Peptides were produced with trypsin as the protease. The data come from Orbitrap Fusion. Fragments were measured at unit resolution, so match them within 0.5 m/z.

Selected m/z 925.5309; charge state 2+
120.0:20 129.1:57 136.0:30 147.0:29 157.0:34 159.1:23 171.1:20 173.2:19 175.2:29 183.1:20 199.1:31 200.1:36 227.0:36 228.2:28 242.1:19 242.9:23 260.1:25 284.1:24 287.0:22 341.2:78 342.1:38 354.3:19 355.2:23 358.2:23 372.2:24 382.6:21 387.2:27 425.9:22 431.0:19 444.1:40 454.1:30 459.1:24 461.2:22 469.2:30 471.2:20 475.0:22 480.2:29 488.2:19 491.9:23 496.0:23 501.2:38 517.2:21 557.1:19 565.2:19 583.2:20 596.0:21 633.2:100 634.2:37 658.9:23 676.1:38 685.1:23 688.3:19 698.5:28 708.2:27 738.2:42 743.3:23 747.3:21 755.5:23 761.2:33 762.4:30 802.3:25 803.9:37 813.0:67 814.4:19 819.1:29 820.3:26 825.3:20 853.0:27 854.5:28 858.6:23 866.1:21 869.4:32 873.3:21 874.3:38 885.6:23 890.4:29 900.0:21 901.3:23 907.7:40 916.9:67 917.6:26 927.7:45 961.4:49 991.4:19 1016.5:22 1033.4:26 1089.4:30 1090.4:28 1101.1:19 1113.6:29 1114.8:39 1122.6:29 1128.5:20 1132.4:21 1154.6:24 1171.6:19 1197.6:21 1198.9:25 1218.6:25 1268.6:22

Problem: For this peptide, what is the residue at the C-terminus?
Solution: Lysine, K.

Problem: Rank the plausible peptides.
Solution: LLNLQAGEHLKPEFLK
Estimated confidence: 0.99
Other possibilities: n/a

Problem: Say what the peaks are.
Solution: {"147.0": "y1", "260.1": "y2", "633.2": "y5", "761.2": "y6", "874.3": "y7", "1197.6": "y10", "1268.6": "y11", "755.5": "y13++", "869.4": "y15++", "227.0": "b2", "341.2": "b3", "454.1": "b4", "1089.4": "b10", "242.1": "y2-H2O", "743.3": "y6-H2O", "565.2": "b5-NH3", "199.1": "a2", "120.0": "Imm-F", "634.2": "y5 isotope"}

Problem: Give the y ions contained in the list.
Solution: y1, y2, y5, y6, y7, y10, y11, y13 and y15.

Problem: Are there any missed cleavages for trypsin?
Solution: Zero.